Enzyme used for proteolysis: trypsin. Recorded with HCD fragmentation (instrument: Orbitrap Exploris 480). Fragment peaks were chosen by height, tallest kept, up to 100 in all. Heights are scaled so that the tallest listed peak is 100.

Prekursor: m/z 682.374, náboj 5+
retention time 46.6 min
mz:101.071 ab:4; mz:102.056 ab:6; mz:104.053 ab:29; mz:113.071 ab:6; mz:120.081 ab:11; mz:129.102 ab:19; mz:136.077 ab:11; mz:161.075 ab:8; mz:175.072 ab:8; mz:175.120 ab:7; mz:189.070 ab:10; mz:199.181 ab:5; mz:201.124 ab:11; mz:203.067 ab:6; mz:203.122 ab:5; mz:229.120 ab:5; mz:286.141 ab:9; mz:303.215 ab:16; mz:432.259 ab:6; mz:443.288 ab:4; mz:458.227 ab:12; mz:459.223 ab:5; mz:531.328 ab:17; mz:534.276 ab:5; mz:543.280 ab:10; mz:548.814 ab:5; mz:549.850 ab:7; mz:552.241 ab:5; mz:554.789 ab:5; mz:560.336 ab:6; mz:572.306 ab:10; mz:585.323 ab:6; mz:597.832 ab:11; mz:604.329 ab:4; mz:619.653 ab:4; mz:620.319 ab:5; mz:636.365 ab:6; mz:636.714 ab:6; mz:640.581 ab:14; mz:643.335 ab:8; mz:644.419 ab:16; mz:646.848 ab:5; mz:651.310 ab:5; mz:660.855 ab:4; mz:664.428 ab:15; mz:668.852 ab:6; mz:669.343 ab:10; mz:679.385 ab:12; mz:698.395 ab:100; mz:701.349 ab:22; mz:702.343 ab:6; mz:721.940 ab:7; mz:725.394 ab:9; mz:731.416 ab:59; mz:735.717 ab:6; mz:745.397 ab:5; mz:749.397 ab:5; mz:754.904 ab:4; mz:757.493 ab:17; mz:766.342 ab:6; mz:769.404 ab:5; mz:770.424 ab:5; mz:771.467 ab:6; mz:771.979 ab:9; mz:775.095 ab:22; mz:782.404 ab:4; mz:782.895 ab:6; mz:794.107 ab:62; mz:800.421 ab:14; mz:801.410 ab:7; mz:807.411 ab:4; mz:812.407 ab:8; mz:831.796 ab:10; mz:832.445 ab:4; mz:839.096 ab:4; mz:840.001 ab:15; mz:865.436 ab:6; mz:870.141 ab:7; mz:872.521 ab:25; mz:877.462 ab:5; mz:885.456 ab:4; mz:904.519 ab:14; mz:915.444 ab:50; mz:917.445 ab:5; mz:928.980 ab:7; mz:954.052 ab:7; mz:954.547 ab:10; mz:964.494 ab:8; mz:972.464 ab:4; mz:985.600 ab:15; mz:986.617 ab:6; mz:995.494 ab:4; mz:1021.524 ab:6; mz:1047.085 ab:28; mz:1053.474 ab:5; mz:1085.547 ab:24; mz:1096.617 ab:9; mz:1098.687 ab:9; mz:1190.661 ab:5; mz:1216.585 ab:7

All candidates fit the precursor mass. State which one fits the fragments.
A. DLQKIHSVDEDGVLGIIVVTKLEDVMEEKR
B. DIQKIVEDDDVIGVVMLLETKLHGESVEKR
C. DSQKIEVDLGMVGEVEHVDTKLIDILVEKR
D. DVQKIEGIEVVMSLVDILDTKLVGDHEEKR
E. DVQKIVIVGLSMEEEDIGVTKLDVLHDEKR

DSQKIEVDLGMVGEVEHVDTKLIDILVEKR, candidate C.

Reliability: 99%
Interpreted peaks: y1 175.120 | y2 303.215 | y3 432.259 | y4 531.328 | y5 644.419 | y6 757.493 | y7 872.521 | y8 985.600 | y9 1098.687 | y9++ 549.850 | y11++ 664.428 | y11+++ 443.288 | y12++ 721.940 | y13++ 771.467 | y14++ 840.001 | y14+++ 560.336 | y15++ 904.519 | y16++ 954.052 | y16+++ 636.365 | y17+++ 679.385 | y18++ 1047.085 | y18+++ 698.395 | y19++ 1096.617 | y19+++ 731.416 | y20+++ 775.095 | y21++ 1190.661 | y21+++ 794.107 | y22+++ 831.796 | y23+++ 870.141 | b2 203.067 | b4 459.223 | b5 572.306 | b6 701.349 | b7 800.421 | b8 915.444 | b8++ 458.227 | b10 1085.547 | b10++ 543.280 | b11 1216.585 | b16++ 865.436 | b7-H2O 782.404 | b10-H2O++ 534.276 | a2 175.072 | internal GM-CO 161.075 | internal GM 189.070 | internal EV-CO 201.124 | internal EV 229.120 | internal DLG 286.141 | immonium Q 101.071 | immonium E 102.056 | immonium M 104.053 | y16++ iso1 954.547